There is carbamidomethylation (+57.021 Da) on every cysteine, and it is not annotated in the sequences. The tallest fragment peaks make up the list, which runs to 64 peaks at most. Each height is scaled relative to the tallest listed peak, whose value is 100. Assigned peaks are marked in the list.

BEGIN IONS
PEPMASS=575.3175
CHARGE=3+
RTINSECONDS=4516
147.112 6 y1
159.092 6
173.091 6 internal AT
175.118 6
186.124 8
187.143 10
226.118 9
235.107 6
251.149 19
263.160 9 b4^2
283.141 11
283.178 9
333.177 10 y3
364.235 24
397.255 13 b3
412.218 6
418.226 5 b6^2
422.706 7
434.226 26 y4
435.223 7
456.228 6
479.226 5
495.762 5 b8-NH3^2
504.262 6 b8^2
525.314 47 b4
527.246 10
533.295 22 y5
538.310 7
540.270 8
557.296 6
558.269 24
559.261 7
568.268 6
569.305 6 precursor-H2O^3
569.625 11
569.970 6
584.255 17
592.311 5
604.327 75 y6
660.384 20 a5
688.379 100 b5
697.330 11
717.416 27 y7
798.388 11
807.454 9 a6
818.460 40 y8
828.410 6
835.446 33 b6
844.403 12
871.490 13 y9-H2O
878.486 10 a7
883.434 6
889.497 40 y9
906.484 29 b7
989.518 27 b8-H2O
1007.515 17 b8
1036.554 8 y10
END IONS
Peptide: [Formyl]-RVIQYFATIAVTGEK 0.85
Theoretical neutral mass: 1722.9305 Da
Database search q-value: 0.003
Protein: Myosin-1 (Myh1, Q5SX40)
Organism: Mus musculus
Stretches of unproven order: R1-I3, G13-E14

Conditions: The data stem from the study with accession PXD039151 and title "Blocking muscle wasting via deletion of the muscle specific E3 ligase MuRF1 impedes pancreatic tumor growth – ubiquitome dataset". The sample was sourced from Mus musculus. Sample details: material: tibialis anterior muscle (pooled); extract: diGly (K-ε-GG) ubiquitin remnant peptide enrichment. Digestion of the proteins employed trypsin. The instrument was Orbitrap Fusion Lumos, and the fragmentation method was HCD.